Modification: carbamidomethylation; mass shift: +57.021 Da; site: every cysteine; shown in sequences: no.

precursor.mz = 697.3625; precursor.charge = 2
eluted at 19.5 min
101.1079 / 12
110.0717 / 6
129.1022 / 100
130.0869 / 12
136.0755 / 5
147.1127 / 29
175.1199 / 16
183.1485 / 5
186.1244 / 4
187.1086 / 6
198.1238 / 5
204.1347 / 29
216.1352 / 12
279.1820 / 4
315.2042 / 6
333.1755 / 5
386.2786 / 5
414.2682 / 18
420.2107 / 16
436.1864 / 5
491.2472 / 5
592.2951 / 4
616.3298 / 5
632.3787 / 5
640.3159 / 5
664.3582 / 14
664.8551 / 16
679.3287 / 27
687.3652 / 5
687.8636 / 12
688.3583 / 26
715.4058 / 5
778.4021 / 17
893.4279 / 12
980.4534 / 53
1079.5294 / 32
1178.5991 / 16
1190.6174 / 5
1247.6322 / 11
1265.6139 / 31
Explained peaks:
- y1, 147.11
- y2, 204.13
- y3, 333.18
- y4, 420.21
- y5, 491.25
- y6, 592.30
- y7, 679.33
- y8, 778.40
- y9, 893.43
- y10, 980.45
- y11, 1079.53
- y12, 1178.60
- y13, 1265.61
- b2, 216.14
- b3, 315.20
- b4, 414.27
- b6, 616.33
- b7, 715.41
- b13, 1247.63
- y1-18, 129.10
- y1-17, 130.09
- y2-18, 186.12
- y2-17, 187.11
- b2-18, 198.12
- a1, 101.11
- a4, 386.28
- precursor-18^2, 688.36
Shortlist:
1. KSVVSDVSTASEGK, probability 99%
Modified residues: none
Molecular formula: C57H100N16O24
Calculated monoisotopic mass: 1392.7096 Da
Intensity explained: 83%
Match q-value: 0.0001
Observed mass: 1392.710 Da

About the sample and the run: The proteins were cleaved with trypsin.